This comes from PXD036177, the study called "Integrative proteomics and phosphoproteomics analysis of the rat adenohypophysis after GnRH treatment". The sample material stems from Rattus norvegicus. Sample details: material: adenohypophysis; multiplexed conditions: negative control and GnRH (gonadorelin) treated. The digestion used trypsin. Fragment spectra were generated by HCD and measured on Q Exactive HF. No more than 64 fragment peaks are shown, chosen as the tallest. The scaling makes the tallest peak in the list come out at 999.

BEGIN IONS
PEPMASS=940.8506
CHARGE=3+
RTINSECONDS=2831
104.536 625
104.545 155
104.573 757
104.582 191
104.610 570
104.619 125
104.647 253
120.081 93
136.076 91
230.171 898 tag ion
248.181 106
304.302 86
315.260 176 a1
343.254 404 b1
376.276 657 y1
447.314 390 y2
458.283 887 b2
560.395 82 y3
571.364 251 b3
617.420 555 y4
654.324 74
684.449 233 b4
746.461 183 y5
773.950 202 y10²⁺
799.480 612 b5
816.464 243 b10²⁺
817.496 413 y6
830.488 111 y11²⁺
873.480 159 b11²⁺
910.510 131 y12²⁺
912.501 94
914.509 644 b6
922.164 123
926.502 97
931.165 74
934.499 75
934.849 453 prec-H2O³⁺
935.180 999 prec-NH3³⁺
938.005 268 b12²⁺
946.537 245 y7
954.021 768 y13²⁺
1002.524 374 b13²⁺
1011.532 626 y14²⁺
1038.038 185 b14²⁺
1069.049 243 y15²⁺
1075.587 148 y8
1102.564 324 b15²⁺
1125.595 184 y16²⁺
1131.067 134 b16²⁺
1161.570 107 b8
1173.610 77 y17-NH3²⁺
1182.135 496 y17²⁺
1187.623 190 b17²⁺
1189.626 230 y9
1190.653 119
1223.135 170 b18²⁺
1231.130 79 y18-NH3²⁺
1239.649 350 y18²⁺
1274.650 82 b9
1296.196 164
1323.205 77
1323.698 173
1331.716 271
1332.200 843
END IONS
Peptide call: [+229.1629]-IDLLDDSC[+57.0215]IK[+229.1629]NEEAEGLAK[+229.1629]
Match confidence: 0.99
Theoretical neutral mass: 2819.5195 Da | Precursor error: +3.7 ppm | Matched intensity: 73% | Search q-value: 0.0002 | Species: Rattus norvegicus | Precursor neutral mass: 2819.530 Da